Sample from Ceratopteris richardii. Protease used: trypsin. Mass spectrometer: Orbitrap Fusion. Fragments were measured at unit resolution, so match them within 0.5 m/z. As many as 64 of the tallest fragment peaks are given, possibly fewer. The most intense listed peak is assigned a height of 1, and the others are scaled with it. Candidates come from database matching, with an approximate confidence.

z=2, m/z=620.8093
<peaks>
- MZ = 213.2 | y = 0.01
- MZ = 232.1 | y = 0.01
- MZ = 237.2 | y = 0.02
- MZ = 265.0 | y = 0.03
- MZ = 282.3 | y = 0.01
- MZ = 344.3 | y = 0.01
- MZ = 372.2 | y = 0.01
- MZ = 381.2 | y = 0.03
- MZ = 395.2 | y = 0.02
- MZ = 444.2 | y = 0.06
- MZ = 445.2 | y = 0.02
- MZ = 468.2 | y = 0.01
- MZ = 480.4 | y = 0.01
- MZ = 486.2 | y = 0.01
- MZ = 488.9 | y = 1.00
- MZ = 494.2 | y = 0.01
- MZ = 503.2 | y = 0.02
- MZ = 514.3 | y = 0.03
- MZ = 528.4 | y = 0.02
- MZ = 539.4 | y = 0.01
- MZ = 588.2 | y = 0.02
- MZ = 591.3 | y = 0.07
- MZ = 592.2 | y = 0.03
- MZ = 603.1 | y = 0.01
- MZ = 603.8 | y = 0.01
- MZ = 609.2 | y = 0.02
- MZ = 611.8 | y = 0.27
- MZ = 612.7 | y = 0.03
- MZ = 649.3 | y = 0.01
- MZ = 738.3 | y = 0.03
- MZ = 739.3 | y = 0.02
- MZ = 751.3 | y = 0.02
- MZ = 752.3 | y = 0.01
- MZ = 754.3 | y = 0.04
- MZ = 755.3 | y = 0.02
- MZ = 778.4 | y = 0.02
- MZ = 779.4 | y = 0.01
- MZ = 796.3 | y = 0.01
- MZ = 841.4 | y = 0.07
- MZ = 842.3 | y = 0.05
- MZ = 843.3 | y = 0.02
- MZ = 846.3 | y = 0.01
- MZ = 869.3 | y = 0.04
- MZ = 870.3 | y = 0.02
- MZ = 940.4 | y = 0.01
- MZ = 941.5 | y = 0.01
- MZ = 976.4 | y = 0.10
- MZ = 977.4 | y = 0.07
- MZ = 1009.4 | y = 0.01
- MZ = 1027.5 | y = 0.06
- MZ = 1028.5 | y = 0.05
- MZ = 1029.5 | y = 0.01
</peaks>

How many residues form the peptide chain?
Its length is 9 residues.

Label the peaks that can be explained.
y5 (751.3), y7 +PQ (976.4), y7++ (488.9), b2 +YT (265.0), precursor-H2O++ (611.8), y5 isotope (752.3), y7 isotope (977.4)

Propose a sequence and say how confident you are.
YTPQYNWLR
Match confidence: 95%
Close rivals: n/a